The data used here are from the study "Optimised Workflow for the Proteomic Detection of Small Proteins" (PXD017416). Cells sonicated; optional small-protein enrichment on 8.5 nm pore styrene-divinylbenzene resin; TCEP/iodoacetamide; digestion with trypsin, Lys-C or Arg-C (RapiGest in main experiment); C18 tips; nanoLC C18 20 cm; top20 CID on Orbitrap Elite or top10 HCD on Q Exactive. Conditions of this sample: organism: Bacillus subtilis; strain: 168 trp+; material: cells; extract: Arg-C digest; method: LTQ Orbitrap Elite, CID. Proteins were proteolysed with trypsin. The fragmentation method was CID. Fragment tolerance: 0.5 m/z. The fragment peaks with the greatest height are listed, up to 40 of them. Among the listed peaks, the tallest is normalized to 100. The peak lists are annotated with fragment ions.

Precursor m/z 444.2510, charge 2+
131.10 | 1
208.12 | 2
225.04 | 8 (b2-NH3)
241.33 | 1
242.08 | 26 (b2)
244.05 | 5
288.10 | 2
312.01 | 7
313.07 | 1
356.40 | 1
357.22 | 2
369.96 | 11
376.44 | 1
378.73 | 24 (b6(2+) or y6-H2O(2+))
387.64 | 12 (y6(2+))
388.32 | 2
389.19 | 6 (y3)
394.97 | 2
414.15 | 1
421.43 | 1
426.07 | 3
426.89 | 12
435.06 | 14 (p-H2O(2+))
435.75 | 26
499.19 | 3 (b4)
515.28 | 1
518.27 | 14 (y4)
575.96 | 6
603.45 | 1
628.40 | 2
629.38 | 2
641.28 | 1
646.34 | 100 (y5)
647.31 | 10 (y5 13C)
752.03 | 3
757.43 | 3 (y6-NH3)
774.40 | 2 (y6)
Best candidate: IQQETRL (confidence 0.99)
Modified residues: none; Molecular formula: C37H66N12O13; Error: +0.2 ppm; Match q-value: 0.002; Measured neutral mass: 886.487 Da; Peptide ends: one end was not made by the enzyme